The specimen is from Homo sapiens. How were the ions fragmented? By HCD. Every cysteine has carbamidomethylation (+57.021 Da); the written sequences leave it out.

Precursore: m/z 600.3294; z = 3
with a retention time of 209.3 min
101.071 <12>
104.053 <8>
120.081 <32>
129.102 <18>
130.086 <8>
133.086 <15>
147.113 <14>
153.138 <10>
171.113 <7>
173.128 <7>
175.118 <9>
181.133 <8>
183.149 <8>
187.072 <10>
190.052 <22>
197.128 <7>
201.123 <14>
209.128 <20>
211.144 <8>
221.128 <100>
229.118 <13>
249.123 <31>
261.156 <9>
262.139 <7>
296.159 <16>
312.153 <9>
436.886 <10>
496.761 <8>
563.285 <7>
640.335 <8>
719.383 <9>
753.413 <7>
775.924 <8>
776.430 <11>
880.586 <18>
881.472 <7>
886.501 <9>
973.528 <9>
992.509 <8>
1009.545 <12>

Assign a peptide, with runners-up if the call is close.
TFLDLTVQQIEHLNK
Assignment confidence: very high

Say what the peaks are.
  101.071 imm(Q)
  120.081 imm(F)
  129.102 y1-18
  130.086 y1-17
  147.113 y1
  173.128 internal TV-28
  201.123 internal TV
  221.128 a2
  229.118 internal LD
  249.123 b2
  261.156 y2
  312.153 y5-17^2
  496.761 y8-17^2
  640.335 y5
  719.383 y12^2
  753.413 y6
  775.924 y13^2
  776.430 y13^2+i
  881.472 y7
  992.509 y8-17
  1009.545 y8

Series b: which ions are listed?
b2.